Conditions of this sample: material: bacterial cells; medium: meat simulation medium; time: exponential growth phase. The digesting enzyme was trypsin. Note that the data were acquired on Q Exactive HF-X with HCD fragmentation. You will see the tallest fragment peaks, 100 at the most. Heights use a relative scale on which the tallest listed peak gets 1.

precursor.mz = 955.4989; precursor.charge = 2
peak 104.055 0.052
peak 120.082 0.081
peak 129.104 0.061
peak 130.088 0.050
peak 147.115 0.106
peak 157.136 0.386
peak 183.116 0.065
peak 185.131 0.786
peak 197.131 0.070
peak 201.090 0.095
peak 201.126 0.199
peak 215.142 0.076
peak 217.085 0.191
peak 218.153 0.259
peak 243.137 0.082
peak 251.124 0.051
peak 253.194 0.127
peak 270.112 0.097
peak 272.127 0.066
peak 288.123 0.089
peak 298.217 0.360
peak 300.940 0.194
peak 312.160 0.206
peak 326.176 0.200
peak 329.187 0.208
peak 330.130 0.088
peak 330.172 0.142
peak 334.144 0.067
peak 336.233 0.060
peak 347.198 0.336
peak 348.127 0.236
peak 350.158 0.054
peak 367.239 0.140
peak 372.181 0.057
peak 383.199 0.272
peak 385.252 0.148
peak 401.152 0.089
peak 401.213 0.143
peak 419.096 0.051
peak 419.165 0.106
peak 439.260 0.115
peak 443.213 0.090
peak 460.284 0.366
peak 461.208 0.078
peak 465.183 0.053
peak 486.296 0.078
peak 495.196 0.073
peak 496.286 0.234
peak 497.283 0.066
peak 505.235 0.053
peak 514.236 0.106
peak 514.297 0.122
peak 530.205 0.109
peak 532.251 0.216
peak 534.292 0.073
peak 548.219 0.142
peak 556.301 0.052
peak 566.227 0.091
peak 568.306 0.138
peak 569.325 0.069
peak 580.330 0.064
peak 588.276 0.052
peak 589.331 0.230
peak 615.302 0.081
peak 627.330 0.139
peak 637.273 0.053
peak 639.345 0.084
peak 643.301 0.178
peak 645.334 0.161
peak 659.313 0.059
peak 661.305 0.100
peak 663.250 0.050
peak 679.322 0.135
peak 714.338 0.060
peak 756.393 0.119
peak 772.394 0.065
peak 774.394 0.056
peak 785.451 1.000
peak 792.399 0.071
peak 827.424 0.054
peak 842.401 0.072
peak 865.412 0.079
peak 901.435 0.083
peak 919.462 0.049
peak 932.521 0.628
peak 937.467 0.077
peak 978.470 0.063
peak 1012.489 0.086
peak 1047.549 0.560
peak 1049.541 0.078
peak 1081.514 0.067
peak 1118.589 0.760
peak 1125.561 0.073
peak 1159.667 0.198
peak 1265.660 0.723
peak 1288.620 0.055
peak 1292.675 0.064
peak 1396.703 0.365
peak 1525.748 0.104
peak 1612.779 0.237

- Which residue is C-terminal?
  K, that is, lysine.

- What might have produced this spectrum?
  - ALISEMFADFPVEIEAK - firm, 99%

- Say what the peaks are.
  [(147.12, "y1+"), (218.15, "y2+"), (347.20, "y3+"), (460.28, "y4+"), (589.33, "y5+"), (785.45, "y7+"), (932.52, "y8+"), (1047.55, "y9+"), (1118.59, "y10+"), (1265.66, "y11+"), (1396.70, "y12+"), (1525.75, "y13+"), (1612.78, "y14+"), (185.13, "b2+"), (298.22, "b3+"), (385.25, "b4+"), (514.30, "b5+"), (645.33, "b6+"), (978.47, "b9+"), (129.10, "y1-H2O+"), (130.09, "y1-NH3+"), (201.13, "y2-NH3+"), (329.19, "y3-H2O+"), (330.17, "y3-NH3+"), (367.24, "b4-H2O+"), (496.29, "b5-H2O+"), (627.33, "b6-H2O+"), (774.39, "b7-H2O+"), (157.14, "a2+"), (486.30, "a5+"), (197.13, "int. PV"), (201.09, "int. EA"), (215.14, "int. EI-CO"), (217.09, "int. SE"), (243.14, "int. EI"), (326.18, "int. PVE"), (334.14, "int. FAD"), (348.13, "int. SEM"), (350.16, "int. MFA"), (372.18, "int. EIE"), (439.26, "int. PVEI"), (495.20, "int. SEMF"), (568.31, "int. PVEIE"), (639.35, "int. PVEIEA"), (104.06, "imm(M)"), (120.08, "imm(F)")]